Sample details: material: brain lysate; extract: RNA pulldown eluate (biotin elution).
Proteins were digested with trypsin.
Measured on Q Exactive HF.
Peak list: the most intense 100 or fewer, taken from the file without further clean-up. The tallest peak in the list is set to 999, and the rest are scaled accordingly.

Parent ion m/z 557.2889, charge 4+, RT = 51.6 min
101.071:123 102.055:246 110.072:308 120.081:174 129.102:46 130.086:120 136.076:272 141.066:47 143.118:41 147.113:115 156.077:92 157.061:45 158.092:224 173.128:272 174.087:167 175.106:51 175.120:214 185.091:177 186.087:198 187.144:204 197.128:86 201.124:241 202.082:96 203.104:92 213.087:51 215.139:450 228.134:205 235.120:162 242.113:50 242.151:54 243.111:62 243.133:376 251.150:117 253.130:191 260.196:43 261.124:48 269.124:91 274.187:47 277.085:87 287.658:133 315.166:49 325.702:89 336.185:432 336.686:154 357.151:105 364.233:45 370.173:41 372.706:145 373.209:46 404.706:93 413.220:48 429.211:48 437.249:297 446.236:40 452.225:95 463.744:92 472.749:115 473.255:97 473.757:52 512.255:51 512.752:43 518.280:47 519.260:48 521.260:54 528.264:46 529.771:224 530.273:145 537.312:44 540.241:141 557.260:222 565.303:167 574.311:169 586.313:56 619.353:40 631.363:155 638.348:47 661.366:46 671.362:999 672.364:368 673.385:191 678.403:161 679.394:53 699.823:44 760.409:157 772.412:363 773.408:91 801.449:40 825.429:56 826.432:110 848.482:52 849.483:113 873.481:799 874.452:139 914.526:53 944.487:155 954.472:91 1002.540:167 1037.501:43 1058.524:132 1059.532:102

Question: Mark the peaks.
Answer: y1 +R 175.120, y2 +V 274.187, y3 +Y 437.249, y4 +H 574.311, y4²⁺ 287.658, y5 +P 671.362, y5²⁺ 336.185, y6 +T 772.412, y8 +AT 944.487, y8²⁺ 472.749, y9 +N 1058.524, y9²⁺ 529.771, y10²⁺ +L 586.313, b2 +NS 202.082, b3 +L 315.166, b4 +H 452.225, b5 +L 565.303, b6 +L 678.403, b7 +M[+15.9949] 825.429, b7²⁺ 413.220, b8 +E 954.472, b9²⁺ +T 528.264, y1-NH3 158.092, y8-H2O²⁺ 463.744, y9-NH3²⁺ 521.260, b6-NH3 661.366, b7-NH3²⁺ 404.706, b9-H2O 1037.501, b9-H2O²⁺ 519.260, a2 174.087, a5 537.312, SL-CO internal 173.128, TT-CO internal 175.106, TT-H2O internal 185.091, NA internal 186.087, TL-CO internal 187.144, TL-H2O internal 197.128, SL internal 201.124, TT internal 203.104, TL internal 215.139, LN internal 228.134, PH internal 235.120, LH internal 251.150, M[+15.9949]E internal 277.085, LHL internal 364.233, E immonium 102.055, H immonium 110.072, Y immonium 136.076, y5²⁺+i 336.686, y8²⁺+i 473.255, y8²⁺+2i 473.757, y9²⁺+i 530.273, y5+i 672.364, y9+i 1059.532

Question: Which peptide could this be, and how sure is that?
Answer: NSLHLLM[+15.9949]ETLNATTPHYVR - 99%